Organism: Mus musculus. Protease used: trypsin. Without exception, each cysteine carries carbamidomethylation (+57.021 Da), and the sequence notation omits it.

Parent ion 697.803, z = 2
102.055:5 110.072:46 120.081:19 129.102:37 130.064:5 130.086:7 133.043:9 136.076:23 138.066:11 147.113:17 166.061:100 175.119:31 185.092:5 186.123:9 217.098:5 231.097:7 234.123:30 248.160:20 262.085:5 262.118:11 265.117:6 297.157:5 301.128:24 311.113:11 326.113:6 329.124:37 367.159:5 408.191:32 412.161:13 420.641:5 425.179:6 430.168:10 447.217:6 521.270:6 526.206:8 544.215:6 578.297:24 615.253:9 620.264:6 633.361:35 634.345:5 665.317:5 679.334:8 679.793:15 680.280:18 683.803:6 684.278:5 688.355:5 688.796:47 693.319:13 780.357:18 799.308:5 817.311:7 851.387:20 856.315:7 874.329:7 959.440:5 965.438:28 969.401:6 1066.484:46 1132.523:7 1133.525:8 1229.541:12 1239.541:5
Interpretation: [Formyl]-HYTNASDGLCTK 0.90
Mods: formylation on the N-terminus
Intensity explained: 70%
Bonds covered: 11 of 11
Protein: Proto-oncogene tyrosine-protein kinase LCK (Lck, P06240)
Protein positions: 208-219
Species: Mus musculus
Neutral mass: 1393.591 Da
Stretches of unproven order: none
Assignments:
110.072 → imm H
129.102 → y1-H2O
130.086 → y1-NH3
133.043 → imm C(cam)
136.076 → imm Y
138.066 → a1
147.113 → y1
166.061 → b1
248.160 → y2
262.085 → int. CT
265.117 → int. YT
301.128 → a2
311.113 → b2-H2O
329.124 → b2
408.191 → y3
412.161 → b3-H2O
430.168 → b3
521.270 → y4
526.206 → b4-H2O
544.215 → b4
578.297 → y5
615.253 → b5
684.278 → b6-H2O
688.796 → prec-H2O 2+
693.319 → y6
780.357 → y7
799.308 → b7-H2O
817.311 → b7
851.387 → y8
856.315 → b8-H2O
874.329 → b8
965.438 → y9
969.401 → b9-H2O
1066.484 → y10
1229.541 → y11